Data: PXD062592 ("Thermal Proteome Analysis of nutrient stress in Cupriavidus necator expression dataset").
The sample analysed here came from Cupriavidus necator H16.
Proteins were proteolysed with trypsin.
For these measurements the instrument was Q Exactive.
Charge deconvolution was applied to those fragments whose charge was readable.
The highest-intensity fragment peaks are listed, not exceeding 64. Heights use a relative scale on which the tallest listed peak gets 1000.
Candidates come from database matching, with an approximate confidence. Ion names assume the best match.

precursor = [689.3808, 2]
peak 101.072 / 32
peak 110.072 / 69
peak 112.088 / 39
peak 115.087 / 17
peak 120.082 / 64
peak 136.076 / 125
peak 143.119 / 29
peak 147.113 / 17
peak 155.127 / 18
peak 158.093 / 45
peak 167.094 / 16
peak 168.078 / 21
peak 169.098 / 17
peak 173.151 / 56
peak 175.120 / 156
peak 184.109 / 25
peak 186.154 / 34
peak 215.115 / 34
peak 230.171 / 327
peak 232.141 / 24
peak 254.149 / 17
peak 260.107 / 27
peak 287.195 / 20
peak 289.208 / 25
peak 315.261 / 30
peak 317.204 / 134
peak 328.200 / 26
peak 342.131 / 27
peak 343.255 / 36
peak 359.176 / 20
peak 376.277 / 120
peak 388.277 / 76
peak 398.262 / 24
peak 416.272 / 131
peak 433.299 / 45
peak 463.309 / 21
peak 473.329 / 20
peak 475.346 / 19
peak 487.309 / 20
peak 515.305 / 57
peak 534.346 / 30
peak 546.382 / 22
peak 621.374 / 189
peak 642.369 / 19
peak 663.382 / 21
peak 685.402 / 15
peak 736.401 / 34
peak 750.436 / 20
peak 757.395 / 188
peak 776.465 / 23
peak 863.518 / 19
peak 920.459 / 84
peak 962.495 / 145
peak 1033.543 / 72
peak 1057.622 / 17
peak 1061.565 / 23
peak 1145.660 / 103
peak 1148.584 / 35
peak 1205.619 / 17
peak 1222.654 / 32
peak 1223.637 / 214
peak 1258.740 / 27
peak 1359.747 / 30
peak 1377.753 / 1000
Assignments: 112.088 [Imm-R-NH3]; 136.076 [Imm-Y]; 158.093 [y1-NH3]; 175.120 [y1]; 215.115 [y2-NH3]; 230.171 [cleaved tag]; 232.141 [y2]; 289.208 [a1]; 317.204 [b1]; 328.200 [y3-NH3]; 342.131 [internal PED]; 388.277 [a2]; 398.262 [b2-H2O]; 416.272 [b2]; 621.374 [y5]; 642.369 [b4]; 736.401 [y6]; 757.395 [b5]; 920.459 [b6]; 962.495 [y8]; 1033.543 [b7]; 1061.565 [y9]; 1377.753 [precursor]
Best candidate: (tmt)-SVPEDYLLGR
Confidence in the match: firm, 99%
Also possible: none in contention
Monoisotopic mass: 1376.7503 Da; Share of listed intensity explained: 66%; Bonds covered: 8 of 9; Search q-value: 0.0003; Source protein: DNA-directed RNA polymerase subunit beta (rpoB, Q0K606); Position in protein: 290-299; Precursor neutral mass: 1376.747 Da; Order not fixed by the main ion series: P3-E4